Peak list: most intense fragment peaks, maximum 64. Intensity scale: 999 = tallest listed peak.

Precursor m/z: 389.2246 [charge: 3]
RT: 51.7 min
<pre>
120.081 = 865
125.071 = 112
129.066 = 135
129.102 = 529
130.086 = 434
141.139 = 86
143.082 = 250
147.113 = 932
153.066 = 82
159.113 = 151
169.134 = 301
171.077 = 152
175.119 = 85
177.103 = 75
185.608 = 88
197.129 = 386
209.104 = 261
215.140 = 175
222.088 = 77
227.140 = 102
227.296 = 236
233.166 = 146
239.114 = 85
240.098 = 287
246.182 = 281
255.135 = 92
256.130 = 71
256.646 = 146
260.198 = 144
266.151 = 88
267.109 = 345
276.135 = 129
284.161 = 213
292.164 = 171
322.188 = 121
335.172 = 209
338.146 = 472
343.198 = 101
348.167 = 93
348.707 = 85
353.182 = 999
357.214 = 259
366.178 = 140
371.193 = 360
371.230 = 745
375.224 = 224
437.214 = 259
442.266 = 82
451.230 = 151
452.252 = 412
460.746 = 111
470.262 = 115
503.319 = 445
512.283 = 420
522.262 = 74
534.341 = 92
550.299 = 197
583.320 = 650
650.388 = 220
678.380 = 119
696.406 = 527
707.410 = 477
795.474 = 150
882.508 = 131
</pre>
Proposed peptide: [+26.0157]-IGSSVIAHEVK
Estimated probability: 0.90
Theoretical neutral mass: 1164.6503 Da
Error: +1.5 ppm
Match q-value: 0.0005
Order not fixed by the main ion series: I1-G2
Peaks accounted for: {"129.102": "y1-H2O", "130.086": "y1-NH3", "147.113": "y1", "169.134": "a2", "197.129": "b2", "209.104": "int(AH)", "239.114": "int(HE-CO)", "246.182": "y2", "256.646": "y4(2+)", "266.151": "b3-H2O", "267.109": "int(HE)", "284.161": "b3", "292.164": "y5(2+)", "322.188": "int(IAH)", "338.146": "int(AHE)", "343.198": "a4", "348.167": "int(HEV-H2O)", "348.707": "y6(2+)", "353.182": "b4-H2O", "357.214": "y3-H2O", "366.178": "int(HEV)", "371.193": "b4", "371.230": "int(SVIA)", "375.224": "y3", "437.214": "int(AHEV)", "442.266": "a5", "451.230": "int(IAHE)", "452.252": "b5-H2O", "460.746": "b9(2+)", "470.262": "b5", "512.283": "y4", "583.320": "y5", "696.406": "y6", "795.474": "y7", "882.508": "y8"}

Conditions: The analysed material came from Arabidopsis thaliana. Conditions of this sample: strain: Col-0; material: seedlings, 7-day-old; extract: streptavidin pull-down of biotinylated proteins, on-bead trypsin digest. Digested with trypsin. These are HCD spectra acquired on Orbitrap Exploris 480.